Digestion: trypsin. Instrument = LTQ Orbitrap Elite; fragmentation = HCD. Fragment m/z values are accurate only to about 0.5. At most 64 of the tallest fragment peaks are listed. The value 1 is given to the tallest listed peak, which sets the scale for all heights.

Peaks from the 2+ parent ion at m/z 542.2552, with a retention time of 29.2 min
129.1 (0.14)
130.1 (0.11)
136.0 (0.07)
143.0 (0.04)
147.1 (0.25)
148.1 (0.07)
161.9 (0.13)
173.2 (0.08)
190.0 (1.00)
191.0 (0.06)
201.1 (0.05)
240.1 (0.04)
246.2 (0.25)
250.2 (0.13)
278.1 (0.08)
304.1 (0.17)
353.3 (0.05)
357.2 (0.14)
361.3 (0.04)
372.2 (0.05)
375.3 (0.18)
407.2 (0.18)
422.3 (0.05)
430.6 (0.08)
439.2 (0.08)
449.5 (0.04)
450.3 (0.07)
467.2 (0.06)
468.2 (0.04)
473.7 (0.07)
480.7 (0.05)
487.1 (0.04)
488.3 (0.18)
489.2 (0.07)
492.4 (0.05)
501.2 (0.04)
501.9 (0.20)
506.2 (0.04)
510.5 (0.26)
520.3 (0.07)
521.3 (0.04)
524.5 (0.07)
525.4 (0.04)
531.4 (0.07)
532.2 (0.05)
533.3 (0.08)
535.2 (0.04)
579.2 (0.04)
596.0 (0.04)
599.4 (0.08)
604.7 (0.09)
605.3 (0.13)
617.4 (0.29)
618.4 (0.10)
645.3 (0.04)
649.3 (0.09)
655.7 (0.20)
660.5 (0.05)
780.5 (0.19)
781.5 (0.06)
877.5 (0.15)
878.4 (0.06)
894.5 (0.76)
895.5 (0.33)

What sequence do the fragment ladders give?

For the precursor at m/z 542.2552 in charge state 2+, the neutral mass is 1082.496 Da.

Here is the y series, read from the C-terminus and starting from water plus a proton (19.018):
y1 147.1: +128.1 = K/Q
y2 246.2: +99.1 = V
y3 375.3: +129.1 = E
y4 488.3: +113.0 = L/I
y5 617.4: +129.1 = E
y6 780.5: +163.1 = Y
y7 894.5: +114.0 = N
Difference between MH+ and the last y ion: 189.0 = an unread stretch

Starting from a proton (1.007), the b series reads from the N-terminus:
b? 190.0: +189.0 = an unread stretch
b? 304.1: +114.1 = N
b? 467.2: +163.1 = Y

Result: [189.0]NYELEV(K/Q), incomplete where a mass is shown. Each L may be isoleucine.

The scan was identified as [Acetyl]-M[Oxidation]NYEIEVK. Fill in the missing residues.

Gap 189.0 -> [Acetyl]-M[Oxidation] (189.046)
The peptide's calculated mass is 1082.495 Da.

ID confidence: confident
Peak identities:
ion	m/z
y1-H2O	129.1
Y immonium	136.0
y1	147.1
b1	190.0
y2	246.2
b2	304.1
y3-H2O	357.2
y3	375.3
a3	439.2
b3-NH3	450.3
b3	467.2
y4	488.3
y4 13C	489.2
parent-H2O++	533.3
b4-NH3	579.2
y5-H2O	599.4
y5	617.4
y5 13C	618.4
y6	780.5
y6 13C	781.5
y7-NH3	877.5
y7-NH3 13C	878.4
y7	894.5
y7 13C	895.5